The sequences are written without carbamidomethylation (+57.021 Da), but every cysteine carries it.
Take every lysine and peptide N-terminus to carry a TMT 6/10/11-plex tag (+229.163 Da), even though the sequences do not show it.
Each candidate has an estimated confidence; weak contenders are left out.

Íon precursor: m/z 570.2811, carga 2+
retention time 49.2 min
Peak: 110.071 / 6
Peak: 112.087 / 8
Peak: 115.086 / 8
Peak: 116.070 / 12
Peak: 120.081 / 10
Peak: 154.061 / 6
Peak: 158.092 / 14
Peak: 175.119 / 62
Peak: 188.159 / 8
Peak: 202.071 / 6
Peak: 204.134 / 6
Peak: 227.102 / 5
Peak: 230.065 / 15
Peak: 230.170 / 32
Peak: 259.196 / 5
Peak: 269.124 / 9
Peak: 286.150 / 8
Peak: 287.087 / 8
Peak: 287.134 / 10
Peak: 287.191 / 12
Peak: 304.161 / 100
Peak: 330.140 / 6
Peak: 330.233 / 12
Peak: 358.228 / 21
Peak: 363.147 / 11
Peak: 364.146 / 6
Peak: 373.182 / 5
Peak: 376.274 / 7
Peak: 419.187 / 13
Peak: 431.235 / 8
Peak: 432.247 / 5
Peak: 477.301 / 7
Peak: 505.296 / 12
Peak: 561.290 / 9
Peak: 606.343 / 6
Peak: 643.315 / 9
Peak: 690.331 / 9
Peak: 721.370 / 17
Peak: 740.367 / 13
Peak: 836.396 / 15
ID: GAFTDN(+0.98)ER
Conf.: 99%
Runners-up: none
Mods: deamidation on N6; Monoisotopic mass: 1138.5458 Da; Precursor mass error: +1.7 ppm; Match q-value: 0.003; Protein match: Presequence protease, mitochondrial (PITRM1, Q5JRX3); Species: Homo sapiens; Measured neutral mass: 1138.548 Da
Fragment ions: {"y1": 175.12, "y2": 304.16, "y3": 419.19, "b1": 287.19, "b2": 358.23, "b3": 505.30, "b4": 606.34, "b5": 721.37, "b6": 836.40, "y1-NH3": 158.09, "y2-H2O": 286.15, "y2-NH3": 287.13, "a1": 259.20, "a2": 330.23, "a3": 477.30, "imm R-NH3": 112.09, "imm F": 120.08, "whole tag": 230.17}

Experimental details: Derived from Homo sapiens. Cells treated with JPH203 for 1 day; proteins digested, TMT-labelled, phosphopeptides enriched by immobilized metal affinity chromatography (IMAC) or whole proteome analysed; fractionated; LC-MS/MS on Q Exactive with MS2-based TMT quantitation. Experimental condition: strain: KKU-100; material: biliary tract cancer cells; extract: whole proteome. The digesting enzyme was trypsin. Source instrument: Q Exactive.